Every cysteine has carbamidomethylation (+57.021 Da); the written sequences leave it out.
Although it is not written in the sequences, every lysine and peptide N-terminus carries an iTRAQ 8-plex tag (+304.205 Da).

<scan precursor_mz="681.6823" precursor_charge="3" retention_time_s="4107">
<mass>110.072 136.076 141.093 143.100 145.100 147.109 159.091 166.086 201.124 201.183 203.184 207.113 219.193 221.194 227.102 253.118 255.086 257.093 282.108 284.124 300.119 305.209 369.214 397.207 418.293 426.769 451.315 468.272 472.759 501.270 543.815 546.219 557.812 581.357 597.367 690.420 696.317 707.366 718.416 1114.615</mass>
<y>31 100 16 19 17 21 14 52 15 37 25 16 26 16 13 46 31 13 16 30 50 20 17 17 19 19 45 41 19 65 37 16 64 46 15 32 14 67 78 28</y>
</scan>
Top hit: YLHPEGLPSDYTISF
Certainty: 0.99
PTMs: only the fixed ones | Formula: C89[13C]7H139N20[15N]O28 | Theoretical neutral mass: 2042.0304 Da | Explained intensity: 66% | Taxon: Homo sapiens | Neutral mass: 2042.025 Da | Order not shown by the fragments: P4-E5, P8-D10, Y11-I13
Assigned peaks: immonium H 110.072; immonium Y 136.076; y1 166.086; IS internal 201.124; PE internal 227.102; y2 253.118; PSD-H2O internal 282.108; PEG internal 284.124; PSD internal 300.119; whole tag 305.209; PEGL internal 397.207; b1 468.272; b5++ 472.759; b6++ 501.270; b7++ 557.812; b2 581.357; a3 690.420; b10++ 707.366; b3 718.416; b7 1114.615

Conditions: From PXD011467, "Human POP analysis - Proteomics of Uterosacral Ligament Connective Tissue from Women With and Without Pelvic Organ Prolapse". Taxonomy: Homo sapiens. Sample conditions: material: uterosacral ligament connective tissue. Proteins were proteolysed with trypsin. The data come from Q Exactive.